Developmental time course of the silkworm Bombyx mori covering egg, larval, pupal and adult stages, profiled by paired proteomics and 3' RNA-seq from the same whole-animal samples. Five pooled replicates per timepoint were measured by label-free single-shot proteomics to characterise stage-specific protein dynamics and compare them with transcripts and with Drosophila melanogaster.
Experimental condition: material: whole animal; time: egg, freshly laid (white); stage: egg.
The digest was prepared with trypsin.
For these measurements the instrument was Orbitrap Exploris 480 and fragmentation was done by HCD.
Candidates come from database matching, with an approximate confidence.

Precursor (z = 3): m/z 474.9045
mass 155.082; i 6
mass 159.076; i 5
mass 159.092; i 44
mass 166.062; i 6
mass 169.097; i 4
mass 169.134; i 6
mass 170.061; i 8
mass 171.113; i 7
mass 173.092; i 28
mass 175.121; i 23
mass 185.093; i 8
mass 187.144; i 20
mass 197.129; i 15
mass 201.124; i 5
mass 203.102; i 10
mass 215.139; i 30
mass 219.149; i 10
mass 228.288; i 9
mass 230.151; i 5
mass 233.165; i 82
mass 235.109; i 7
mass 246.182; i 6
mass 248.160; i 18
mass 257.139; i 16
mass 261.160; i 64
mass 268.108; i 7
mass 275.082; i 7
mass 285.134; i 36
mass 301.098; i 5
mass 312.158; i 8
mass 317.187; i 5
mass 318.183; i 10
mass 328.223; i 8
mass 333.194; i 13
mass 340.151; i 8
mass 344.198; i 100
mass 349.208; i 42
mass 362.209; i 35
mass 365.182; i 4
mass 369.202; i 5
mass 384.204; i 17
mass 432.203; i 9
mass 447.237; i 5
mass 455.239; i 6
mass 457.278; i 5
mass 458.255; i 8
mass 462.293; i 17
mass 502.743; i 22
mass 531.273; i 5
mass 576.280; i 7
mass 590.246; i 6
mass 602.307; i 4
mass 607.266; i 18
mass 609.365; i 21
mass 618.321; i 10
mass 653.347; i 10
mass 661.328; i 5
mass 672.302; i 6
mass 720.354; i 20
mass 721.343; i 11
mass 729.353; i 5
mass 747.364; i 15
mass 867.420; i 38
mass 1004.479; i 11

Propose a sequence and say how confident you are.
TAVFHFIC(cam)NWK [confident]

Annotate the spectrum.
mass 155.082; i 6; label b(2)-18
mass 159.076; i 5; label none
mass 159.092; i 44; label immonium W
mass 166.062; i 6; label none
mass 169.097; i 4; label none
mass 169.134; i 6; label none
mass 170.061; i 8; label none
mass 171.113; i 7; label none
mass 173.092; i 28; label b(2)
mass 175.121; i 23; label none
mass 185.093; i 8; label none
mass 187.144; i 20; label none
mass 197.129; i 15; label none
mass 201.124; i 5; label none
mass 203.102; i 10; label none
mass 215.139; i 30; label none
mass 219.149; i 10; label none
mass 228.288; i 9; label none
mass 230.151; i 5; label none
mass 233.165; i 82; label none
mass 235.109; i 7; label none
mass 246.182; i 6; label none
mass 248.160; i 18; label none
mass 257.139; i 16; label none
mass 261.160; i 64; label none
mass 268.108; i 7; label none
mass 275.082; i 7; label none
mass 285.134; i 36; label none
mass 301.098; i 5; label none
mass 312.158; i 8; label none
mass 317.187; i 5; label none
mass 318.183; i 10; label int. AVF
mass 328.223; i 8; label none
mass 333.194; i 13; label y(2)
mass 340.151; i 8; label none
mass 344.198; i 100; label none
mass 349.208; i 42; label none
mass 362.209; i 35; label none
mass 365.182; i 4; label none
mass 369.202; i 5; label none
mass 384.204; i 17; label int. VFH
mass 432.203; i 9; label int. FHF
mass 447.237; i 5; label y(3)
mass 455.239; i 6; label int. AVFH
mass 457.278; i 5; label none
mass 458.255; i 8; label none
mass 462.293; i 17; label none
mass 502.743; i 22; label y(7)^2
mass 531.273; i 5; label int. VFHF
mass 576.280; i 7; label y(8)^2
mass 590.246; i 6; label y(4)-17
mass 602.307; i 4; label none
mass 607.266; i 18; label y(4)
mass 609.365; i 21; label none
mass 618.321; i 10; label none
mass 653.347; i 10; label none
mass 661.328; i 5; label y(10)^2
mass 672.302; i 6; label none
mass 720.354; i 20; label y(5)
mass 721.343; i 11; label none
mass 729.353; i 5; label none
mass 747.364; i 15; label none
mass 867.420; i 38; label y(6)
mass 1004.479; i 11; label y(7)